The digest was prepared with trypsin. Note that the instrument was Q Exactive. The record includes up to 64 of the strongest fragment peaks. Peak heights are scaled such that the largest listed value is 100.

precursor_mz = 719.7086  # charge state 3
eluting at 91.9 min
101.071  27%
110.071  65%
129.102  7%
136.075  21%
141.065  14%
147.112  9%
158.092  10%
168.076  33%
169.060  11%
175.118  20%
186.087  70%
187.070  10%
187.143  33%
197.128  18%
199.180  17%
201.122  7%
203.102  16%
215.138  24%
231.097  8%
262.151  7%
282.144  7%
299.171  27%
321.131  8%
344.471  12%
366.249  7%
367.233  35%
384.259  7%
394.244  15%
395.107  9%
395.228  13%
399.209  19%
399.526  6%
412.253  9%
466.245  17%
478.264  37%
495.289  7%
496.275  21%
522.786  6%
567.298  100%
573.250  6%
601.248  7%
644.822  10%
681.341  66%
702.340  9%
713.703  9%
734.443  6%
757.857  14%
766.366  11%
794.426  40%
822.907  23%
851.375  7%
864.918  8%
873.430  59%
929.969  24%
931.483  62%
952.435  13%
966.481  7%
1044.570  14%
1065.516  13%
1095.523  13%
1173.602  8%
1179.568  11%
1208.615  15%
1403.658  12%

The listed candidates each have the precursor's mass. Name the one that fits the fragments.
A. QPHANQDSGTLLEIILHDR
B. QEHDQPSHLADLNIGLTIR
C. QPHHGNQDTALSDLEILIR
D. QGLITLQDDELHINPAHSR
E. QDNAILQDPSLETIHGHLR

D, QGLITLQDDELHINPAHSR. In terms of matched b and y ions, the counts are 2 for A, 1 for B, 3 for C, 21 for D and 1 for E.

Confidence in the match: firm
Identified fragments: 101.071: a1; 110.071: H immonium; 158.092: a2; 168.076: b2-H2O; 169.060: b2-NH3; 175.118: y1; 186.087: b2; 187.143: internal IT-CO; 197.128: internal IT-H2O; 215.138: internal IT; 262.151: y2; 282.144: b3-NH3; 299.171: b3; 384.259: a4; 394.244: b4-H2O; 395.228: b4-NH3; 399.209: y3; 412.253: b4; 466.245: y8 2+; 495.289: b5-H2O; 496.275: b5-NH3; 522.786: y9 2+; 567.298: y5; 644.822: y11 2+; 681.341: y6; 702.340: y12 2+; 713.703: parent-H2O 3+; 757.857: y13-NH3 2+; 766.366: y13 2+; 794.426: y7; 822.907: y14 2+; 864.918: y15-NH3 2+; 873.430: y15 2+; 929.969: y16 2+; 931.483: y8; 966.481: b9-H2O; 1044.570: y9; 1095.523: b10-H2O; 1173.602: y10; 1208.615: b11-H2O; 1403.658: y12